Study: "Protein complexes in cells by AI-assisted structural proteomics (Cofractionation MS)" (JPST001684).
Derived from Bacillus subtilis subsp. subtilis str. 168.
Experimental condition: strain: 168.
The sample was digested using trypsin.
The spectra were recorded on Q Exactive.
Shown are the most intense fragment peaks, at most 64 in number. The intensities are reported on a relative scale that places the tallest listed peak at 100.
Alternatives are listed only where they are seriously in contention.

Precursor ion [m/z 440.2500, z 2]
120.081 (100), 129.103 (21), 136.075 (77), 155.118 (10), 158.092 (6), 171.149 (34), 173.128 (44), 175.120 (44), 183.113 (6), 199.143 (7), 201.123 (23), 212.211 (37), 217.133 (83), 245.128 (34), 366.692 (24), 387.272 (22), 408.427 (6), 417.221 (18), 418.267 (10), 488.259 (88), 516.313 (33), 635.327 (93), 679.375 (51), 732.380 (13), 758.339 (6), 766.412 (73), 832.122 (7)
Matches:
1. LSYEIVR (99%)
Modified residues: none; Formula: C40H66N10O12; Theoretical neutral mass: 878.4862 Da; Matched intensity: 39%; Backbone bonds with an ion: 5 of 6; Protein match: Isopentenyl-diphosphate delta-isomerase (fni, P50740); Species: Bacillus subtilis; Observed mass: 878.485 Da
Annotated peaks:
ion	m/z
y1 +R	175.120
y3 +IV	387.272
y4 +E	516.313
y5 +Y	679.375
y6 +S	766.412
b2 +LS	201.123
y1-NH3	158.092
b2-H2O	183.113
a2	173.128
Imm-Y	136.075